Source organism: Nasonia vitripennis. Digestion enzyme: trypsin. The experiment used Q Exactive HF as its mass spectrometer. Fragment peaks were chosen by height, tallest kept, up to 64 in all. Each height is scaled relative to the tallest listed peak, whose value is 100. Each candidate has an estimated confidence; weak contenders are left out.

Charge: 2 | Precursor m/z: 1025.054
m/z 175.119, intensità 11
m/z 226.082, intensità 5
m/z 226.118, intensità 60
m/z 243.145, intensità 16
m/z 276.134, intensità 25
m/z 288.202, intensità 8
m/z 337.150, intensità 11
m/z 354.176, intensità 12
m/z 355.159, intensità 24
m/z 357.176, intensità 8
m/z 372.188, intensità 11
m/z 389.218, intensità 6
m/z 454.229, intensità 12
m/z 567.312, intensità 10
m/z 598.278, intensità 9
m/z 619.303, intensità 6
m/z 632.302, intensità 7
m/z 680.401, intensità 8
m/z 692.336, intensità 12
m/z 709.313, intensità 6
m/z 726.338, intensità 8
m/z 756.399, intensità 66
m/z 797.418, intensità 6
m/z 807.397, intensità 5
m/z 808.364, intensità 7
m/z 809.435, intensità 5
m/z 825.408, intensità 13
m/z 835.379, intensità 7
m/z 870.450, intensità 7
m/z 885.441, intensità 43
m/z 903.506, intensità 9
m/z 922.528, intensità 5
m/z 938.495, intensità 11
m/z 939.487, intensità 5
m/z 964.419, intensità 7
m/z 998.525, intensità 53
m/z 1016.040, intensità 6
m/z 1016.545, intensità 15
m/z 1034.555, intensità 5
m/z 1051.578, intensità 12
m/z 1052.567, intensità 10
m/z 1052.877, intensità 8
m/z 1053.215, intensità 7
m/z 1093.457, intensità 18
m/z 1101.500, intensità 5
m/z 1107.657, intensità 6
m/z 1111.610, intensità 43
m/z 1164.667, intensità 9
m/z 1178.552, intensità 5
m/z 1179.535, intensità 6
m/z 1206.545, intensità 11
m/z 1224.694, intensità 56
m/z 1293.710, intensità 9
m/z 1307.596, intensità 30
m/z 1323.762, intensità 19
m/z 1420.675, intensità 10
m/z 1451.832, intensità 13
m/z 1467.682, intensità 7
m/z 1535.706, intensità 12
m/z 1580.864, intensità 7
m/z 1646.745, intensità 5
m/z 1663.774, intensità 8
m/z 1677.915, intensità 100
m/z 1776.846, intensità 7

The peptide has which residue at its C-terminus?
Arginine [R].

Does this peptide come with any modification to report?
Yes: acetylation on the N-terminus.

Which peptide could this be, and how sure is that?
(ac)-SNKPEQVLIIEPQNELR
Estimated confidence: 0.99
Alternatives: none close

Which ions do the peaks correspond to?
y1 at 175.119, b2-H2O at 226.082, int. PQ at 226.118, int. NK at 243.145, y2 at 288.202, b3-H2O at 354.176, b3-NH3 at 355.159, int. EQV at 357.176, b3 at 372.188, int. PEQV at 454.229, int. PEQVL at 567.312, b5 at 598.278, int. PEQVLI at 680.401, b6-NH3 at 709.313, b6 at 726.338, y6 at 756.399, a7 at 797.418, b7-H2O at 807.397, b7 at 825.408, y7 at 885.441, y15²⁺ at 903.506, b8 at 938.495, y8 at 998.525, parent-H2O²⁺ at 1016.040, parent-NH3²⁺ at 1016.545, b9-NH3 at 1034.555, b9 at 1051.578, y9 at 1111.610, b10 at 1164.667, y10 at 1224.694, b11 at 1293.710, y11 at 1323.762, y12 at 1451.832, y13 at 1580.864, y14 at 1677.915

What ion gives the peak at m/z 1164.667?
What appears at m/z 1164.667 is b10, namely the first 10 residues (SNKPEQVLII), charge 1+.

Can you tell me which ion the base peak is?
m/z 1677.915 = y14; the last 14 residues (PEQVLIIEPQNELR), charge 1+.

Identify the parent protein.
MSP domain-containing protein (100114006, A0A7M7G1Q1), residues 2 to 18.

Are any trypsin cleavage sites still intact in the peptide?
No missed sites.